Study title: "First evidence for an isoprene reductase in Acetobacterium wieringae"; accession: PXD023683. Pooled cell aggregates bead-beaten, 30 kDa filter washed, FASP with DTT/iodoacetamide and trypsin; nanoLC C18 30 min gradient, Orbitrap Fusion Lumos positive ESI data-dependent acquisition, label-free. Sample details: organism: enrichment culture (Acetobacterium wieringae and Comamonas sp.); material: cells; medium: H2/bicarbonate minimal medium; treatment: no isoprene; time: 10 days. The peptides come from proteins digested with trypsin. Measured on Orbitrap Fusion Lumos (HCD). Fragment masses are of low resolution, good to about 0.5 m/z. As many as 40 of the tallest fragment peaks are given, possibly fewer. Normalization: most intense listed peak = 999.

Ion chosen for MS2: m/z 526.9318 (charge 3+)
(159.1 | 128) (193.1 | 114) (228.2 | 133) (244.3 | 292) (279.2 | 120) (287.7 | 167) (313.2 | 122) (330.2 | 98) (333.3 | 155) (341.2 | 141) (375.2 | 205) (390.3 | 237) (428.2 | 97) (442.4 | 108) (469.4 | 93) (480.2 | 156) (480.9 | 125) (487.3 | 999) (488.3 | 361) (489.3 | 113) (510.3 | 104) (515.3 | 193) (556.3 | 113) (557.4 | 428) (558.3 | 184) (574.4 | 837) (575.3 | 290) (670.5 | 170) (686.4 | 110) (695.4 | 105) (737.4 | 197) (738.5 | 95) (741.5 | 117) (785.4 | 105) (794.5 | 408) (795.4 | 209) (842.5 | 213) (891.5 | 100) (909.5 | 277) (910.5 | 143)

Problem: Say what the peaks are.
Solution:
y2+ +WK 333.3
y3+ +G 390.3
y4+ +P 487.3
y4++ 244.3
y5+ +S 574.4
y5++ 287.7
y6+ +Y 737.4
y7+ +G 794.5
y8+ +D 909.5
b2+ +VK 228.2
b4+ +VD 442.4
b5+ +D 557.4
b5++ 279.2
b6+ +L 670.5
b7+ +D 785.4
b8+ +G 842.5
y5-H2O+ 556.3
y8-H2O+ 891.5
imm. W 159.1
y4+ isotope 488.3
b5+ isotope 558.3
y5+ isotope 575.3
y6+ isotope 738.5
y7+ isotope 795.4
y8+ isotope 910.5

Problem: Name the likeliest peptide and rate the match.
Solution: VKVDDLDGYSPGWK - 99%

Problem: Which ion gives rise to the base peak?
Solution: m/z 487.3 corresponds to y4+, i.e. the last 4 residues (PGWK), charge 1+.

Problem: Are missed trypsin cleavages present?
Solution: No cut occurred after K2, so the count is 1.